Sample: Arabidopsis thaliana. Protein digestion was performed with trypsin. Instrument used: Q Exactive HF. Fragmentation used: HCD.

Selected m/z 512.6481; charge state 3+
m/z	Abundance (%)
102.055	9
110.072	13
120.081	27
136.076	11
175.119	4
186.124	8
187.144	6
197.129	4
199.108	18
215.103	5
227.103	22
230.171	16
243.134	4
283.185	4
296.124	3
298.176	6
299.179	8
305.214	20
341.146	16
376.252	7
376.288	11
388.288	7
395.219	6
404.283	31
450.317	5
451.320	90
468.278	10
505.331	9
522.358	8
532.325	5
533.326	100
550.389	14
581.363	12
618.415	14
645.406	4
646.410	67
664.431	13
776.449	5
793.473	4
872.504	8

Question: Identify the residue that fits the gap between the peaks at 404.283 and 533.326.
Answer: The peaks are 129.043 apart, matching glutamate (E) with residue mass 129.043.

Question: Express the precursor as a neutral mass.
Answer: 1534.922 Da = 3 × (m/z − 1.00728).

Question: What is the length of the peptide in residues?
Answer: Peptide length = 8 residues.

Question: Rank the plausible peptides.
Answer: [+304.2071]-VELPENVK[+304.2071]
ID confidence: 0.99
Alternative assignments: -

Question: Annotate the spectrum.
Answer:
- imm(E), 102.06
- int PE-CO, 199.11
- int PE, 227.10
- int EL, 243.13
- intact tag, 305.21
- int PEN, 341.15
- a1, 376.29
- b1, 404.28
- y1, 451.32
- a2, 505.33
- b2, 533.33
- y2, 550.39
- a3, 618.42
- b3, 646.41
- y3, 664.43
- y4-NH3, 776.45
- y4, 793.47
- b5, 872.50

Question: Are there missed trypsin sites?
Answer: The peptide contains none.

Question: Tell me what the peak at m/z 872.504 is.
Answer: Peak at m/z 872.504, assigned b5: the first 5 residues (VELPE), charge 1+.

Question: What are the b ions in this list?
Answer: b1, b2, b3 and b5.